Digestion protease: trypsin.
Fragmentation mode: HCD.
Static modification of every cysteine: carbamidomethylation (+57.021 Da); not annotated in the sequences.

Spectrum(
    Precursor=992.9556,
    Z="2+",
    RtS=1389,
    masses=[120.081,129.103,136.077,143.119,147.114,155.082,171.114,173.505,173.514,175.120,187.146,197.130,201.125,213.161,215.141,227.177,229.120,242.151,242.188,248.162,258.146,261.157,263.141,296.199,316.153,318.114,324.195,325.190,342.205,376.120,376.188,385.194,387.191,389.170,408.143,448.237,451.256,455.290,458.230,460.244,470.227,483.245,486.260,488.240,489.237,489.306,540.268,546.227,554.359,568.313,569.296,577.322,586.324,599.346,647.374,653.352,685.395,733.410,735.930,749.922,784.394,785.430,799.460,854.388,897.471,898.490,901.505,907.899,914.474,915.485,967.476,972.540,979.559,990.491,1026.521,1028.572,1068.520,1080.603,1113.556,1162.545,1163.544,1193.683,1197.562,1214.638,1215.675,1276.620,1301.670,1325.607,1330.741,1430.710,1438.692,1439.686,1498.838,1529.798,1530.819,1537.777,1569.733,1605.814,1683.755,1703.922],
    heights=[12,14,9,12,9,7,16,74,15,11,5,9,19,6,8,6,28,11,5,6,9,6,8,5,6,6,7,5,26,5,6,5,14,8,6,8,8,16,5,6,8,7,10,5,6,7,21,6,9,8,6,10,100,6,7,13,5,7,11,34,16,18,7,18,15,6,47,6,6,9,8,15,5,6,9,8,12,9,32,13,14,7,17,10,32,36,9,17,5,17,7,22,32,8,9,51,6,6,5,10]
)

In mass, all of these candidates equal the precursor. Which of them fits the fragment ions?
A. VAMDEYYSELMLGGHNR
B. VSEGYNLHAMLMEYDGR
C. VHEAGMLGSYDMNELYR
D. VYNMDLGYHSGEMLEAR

Result: A, VAMDEYYSELMLGGHNR. Matches (b and y ions) = 14 for A, 2 for B, 1 for C and 2 for D.

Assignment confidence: 99%
Matched peaks: 175.12 y1, 483.25 y4, 540.27 y5, 653.35 y6, 784.39 y7, 897.47 y8, 1026.52 y9, 1113.56 y10, 1276.62 y11, 1439.69 y12, 1683.76 y14, 907.90 y15^2, 171.11 b2, 546.23 b5, 143.12 a2, 136.08 imm. Y